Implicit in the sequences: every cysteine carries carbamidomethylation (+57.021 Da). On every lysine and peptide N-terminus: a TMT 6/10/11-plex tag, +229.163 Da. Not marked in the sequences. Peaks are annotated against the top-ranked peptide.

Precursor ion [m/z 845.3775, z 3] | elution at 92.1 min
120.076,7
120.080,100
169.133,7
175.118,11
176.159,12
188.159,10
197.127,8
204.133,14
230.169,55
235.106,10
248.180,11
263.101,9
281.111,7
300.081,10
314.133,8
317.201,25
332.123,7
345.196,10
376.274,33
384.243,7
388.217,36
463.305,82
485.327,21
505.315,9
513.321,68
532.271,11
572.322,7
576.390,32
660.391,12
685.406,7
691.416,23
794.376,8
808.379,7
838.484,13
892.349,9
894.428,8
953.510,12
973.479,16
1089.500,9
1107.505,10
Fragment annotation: 120.080 (imm. F), 169.133 (int(PV-28)), 197.127 (int(PV)), 230.169 (tag ion), 235.106 (int(DF-28)), 263.101 (int(DF)), 317.201 (b1), 376.274 (y1), 463.305 (y2), 485.327 (a3), 513.321 (b3), 576.390 (y3), 660.391 (b4), 691.416 (y4), 838.484 (y5), 953.510 (y6), 973.479 (b7-98)
Plausible peptides:
* SPVFS(ph)DEDS(ph)DLDFDISK (highly likely)
Modified residues: phosphorylation on S5 and phosphorylation on S9
Calculated monoisotopic mass: 2533.0956 Da
Mass error: +5.9 ppm
Explained intensity: 69%
Cleavages seen: 9 of 16
Protein: U3 small nucleolar ribonucleoprotein protein MPP10 (MPHOSPH10, O00566)
Organism: Homo sapiens

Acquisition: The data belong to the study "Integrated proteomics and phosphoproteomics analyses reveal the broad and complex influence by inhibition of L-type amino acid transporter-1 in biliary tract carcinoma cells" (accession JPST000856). The origin of the sample is Homo sapiens. Sample conditions: strain: KKU-100; material: biliary tract cancer cells; extract: IMAC phosphopeptide enrichment. Enzymatic digestion was performed using trypsin. Which instrument? Q Exactive.